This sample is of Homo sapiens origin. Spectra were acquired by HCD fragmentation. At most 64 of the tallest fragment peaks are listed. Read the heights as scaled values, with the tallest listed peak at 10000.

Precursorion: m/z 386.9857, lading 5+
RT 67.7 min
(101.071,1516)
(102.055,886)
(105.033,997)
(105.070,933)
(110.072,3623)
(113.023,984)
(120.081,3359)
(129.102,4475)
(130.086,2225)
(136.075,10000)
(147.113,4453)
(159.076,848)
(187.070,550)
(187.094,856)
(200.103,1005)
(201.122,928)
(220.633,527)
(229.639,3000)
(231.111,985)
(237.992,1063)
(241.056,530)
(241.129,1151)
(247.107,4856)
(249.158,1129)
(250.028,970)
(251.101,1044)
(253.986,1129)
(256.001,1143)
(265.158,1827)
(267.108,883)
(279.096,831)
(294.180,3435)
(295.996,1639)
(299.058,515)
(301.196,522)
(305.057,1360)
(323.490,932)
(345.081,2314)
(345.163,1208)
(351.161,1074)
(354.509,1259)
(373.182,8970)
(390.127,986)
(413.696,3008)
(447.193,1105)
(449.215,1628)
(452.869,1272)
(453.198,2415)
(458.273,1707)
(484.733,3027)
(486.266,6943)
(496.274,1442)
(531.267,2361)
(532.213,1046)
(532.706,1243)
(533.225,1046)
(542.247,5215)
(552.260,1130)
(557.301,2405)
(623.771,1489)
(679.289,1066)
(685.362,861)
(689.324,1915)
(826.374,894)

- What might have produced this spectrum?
  TRDLAQYDAAHHEEFK (very strong)

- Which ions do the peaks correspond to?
  147.113 y1
294.180 y2
552.260 y4
689.324 y5
345.163 y5^2
826.374 y6
413.696 y6^2
449.215 y7^2
484.733 y8^2
323.490 y8^3
542.247 y9^2
623.771 y10^2
373.182 b3
187.094 b3^2
486.266 b4
557.301 b5
685.362 b6
129.102 y1-H2O
130.086 y1-NH3
679.289 y11-NH3^2
241.129 b2-NH3
458.273 a4
159.076 int. DA-CO
187.070 int. DA
200.103 int. AQ
251.101 int. YD-CO
267.108 int. HE
279.096 int. YD
101.071 imm Q
102.055 imm E
110.072 imm H
120.081 imm F
136.075 imm Y

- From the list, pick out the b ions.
  b3, b4, b5 and b6.